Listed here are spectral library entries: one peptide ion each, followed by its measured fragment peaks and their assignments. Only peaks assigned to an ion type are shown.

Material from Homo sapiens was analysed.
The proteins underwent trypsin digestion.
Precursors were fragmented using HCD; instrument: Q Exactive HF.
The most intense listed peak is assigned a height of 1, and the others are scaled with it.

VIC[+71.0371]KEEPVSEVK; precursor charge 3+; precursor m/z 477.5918
(185.165 1.00) (a2)
(129.103 0.78) (y1-H2O)
(609.806 0.70) (y10++)
(658.384 0.47) (y6)
(147.113 0.45) (y1)
(462.257 0.41) (y4)
(916.463 0.34) (y8)
(246.181 0.33) (y2)
(130.087 0.23) (y1-NH3)
(666.348 0.20) (y11++)
(102.055 0.18) (immonium E)
(1044.558 0.18) (y9)
(561.234 0.17) (internal C[+71.0371]KEE)
(213.160 0.17) (b2)
(303.147 0.16) (internal C[+71.0371]K)
(329.693 0.15) (y6++)
(169.133 0.14) (internal PV-CO)
(787.419 0.11) (y7)
(561.326 0.10) (y5)
(432.193 0.10) (internal C[+71.0371]KE)
(413.201 0.10) (internal EPVS)
(773.380 0.10) (b6)
(217.083 0.10) (internal SE)
(523.285 0.09) (y9++ iso1)
(898.451 0.09) (y8-H2O)
(288.138 0.09) (internal IC[+71.0371])
(522.779 0.09) (y9++)
(769.408 0.09) (y7-H2O)
(512.269 0.08) (internal PVSEV)
(260.144 0.08) (internal IC[+71.0371]-CO)
(197.128 0.08) (internal PV)
(600.798 0.07) (y10-H2O++)
(644.345 0.06) (b5)
Chance of being right: 0.90

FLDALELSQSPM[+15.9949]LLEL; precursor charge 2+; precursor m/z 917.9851
(243.135 1.00) (y2-H2O)
(689.350 0.48) (b6)
(245.097 0.40) (internal PM[+15.9949])
(1104.554 0.35) (b10)
(802.436 0.35) (b7)
(376.187 0.32) (b3)
(447.224 0.31) (b4)
(731.406 0.29) (y6)
(600.307 0.29) (internal PM[+15.9949]LLE)
(358.181 0.27) (b3-H2O)
(233.166 0.25) (a2)
(300.156 0.24) (internal LDA)
(889.450 0.20) (b8)
(560.309 0.20) (b5)
(1086.553 0.19) (b10-H2O)
(201.124 0.19) (internal LS)
(1348.655 0.18) (b12)
(445.214 0.18) (internal SPM[+15.9949]L)
(542.287 0.17) (b5-H2O)
(261.164 0.16) (b2)
(199.181 0.15) (internal LL-CO)
(173.128 0.14) (internal LS-CO)
(1017.511 0.14) (b9)
(429.199 0.13) (internal DALE)
(229.118 0.13) (internal LD)
(216.098 0.13) (internal SQ)
(227.176 0.12) (internal LL)
(132.102 0.12) (y1)
(818.422 0.12) (y7)
(871.452 0.10) (b8-H2O)
(185.129 0.10) (internal AL)
Chance of being right: 0.98

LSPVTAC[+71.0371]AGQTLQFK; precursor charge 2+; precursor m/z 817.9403
(1238.624 1.00) (y11)
(1066.537 0.78) (y9)
(1137.579 0.60) (y10)
(129.103 0.51) (y1-H2O)
(892.488 0.51) (y8)
(821.448 0.48) (y7)
(298.177 0.46) (b3)
(120.081 0.40) (immonium F)
(147.113 0.38) (y1)
(717.870 0.36) (y13++)
(280.167 0.35) (b3-H2O)
(201.124 0.27) (b2)
(636.372 0.22) (y5)
(369.214 0.17) (internal PVTA)
(294.182 0.16) (y2)
(130.087 0.16) (y1-NH3)
(1337.700 0.15) (y12)
(1434.738 0.14) (y13)
(422.238 0.13) (y3)
Chance of being right: 0.90

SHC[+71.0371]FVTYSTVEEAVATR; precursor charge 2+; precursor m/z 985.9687
(1326.655 1.00) (y12)
(225.098 0.95) (b2)
(1746.845 0.61) (y15)
(399.145 0.57) (b3)
(1062.545 0.54) (y10)
(1425.724 0.52) (y13)
(1572.796 0.52) (y14)
(1225.605 0.46) (y11)
(645.278 0.32) (b5)
(546.216 0.25) (b4)
(175.119 0.23) (y1)
(977.469 0.22) (prec-NH3++)
(136.076 0.22) (immonium Y)
(975.511 0.17) (y9)
(617.284 0.14) (a5)
(775.398 0.13) (y7)
(728.323 0.12) (b6-H2O)
(874.455 0.11) (y8)
(197.104 0.11) (a2)
(746.335 0.10) (b6)
(517.309 0.10) (y5)
(322.122 0.09) (internal C[+71.0371]F)
(1308.633 0.09) (y12-H2O)
(942.461 0.09) (y16++)
(958.482 0.08) (y9-NH3)
(909.389 0.08) (b7)
(976.969 0.08) (prec-H2O++)
(891.380 0.08) (b7-H2O)
(347.205 0.08) (y3)
(421.190 0.07) (internal C[+71.0371]FV)
(201.123 0.06) (internal VT)
(518.216 0.06) (a4)
Chance of being right: 0.90